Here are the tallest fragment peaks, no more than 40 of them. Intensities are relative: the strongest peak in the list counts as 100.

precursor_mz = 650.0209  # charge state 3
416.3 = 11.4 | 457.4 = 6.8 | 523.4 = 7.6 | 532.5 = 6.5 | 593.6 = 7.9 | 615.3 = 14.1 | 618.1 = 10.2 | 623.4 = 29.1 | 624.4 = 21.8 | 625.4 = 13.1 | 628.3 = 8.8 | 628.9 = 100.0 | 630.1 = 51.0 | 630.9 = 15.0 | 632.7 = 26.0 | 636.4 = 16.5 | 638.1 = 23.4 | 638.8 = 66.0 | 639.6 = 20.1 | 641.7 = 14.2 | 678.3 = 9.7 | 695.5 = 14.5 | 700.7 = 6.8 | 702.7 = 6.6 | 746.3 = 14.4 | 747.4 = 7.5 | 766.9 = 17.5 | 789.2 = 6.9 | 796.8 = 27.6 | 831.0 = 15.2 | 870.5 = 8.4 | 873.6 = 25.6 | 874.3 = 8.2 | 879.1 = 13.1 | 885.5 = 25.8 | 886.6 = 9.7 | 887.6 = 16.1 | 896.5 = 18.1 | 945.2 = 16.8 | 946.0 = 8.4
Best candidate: RAEVHKVSRPENEQLR
Chance of being right: 99%
Alternatives: none close
Matched intensity: 25%
Neutral mass: 1947.041 Da
Order not fixed by the main ion series: A2-E3, V4-H5, K6-R9, P10-N12, L15-R16
Identified fragments: 416.3 y3 | 523.4 b9-H2O^2 | 532.5 b9^2 | 636.4 b11-H2O^2 | 678.3 y11^2 | 702.7 b12^2 | 766.9 b13^2 | 796.8 y13^2 | 831.0 b14^2 | 885.5 y7 | 886.6 y7 iso1 | 887.6 b15^2 or y15-H2O^2 | 896.5 y15^2

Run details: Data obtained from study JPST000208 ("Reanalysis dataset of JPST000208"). The sample derives from Homo sapiens. Proteolysis was carried out with trypsin. Data were collected on LTQ Orbitrap Velos. Fragment m/z values are accurate only to about 0.5.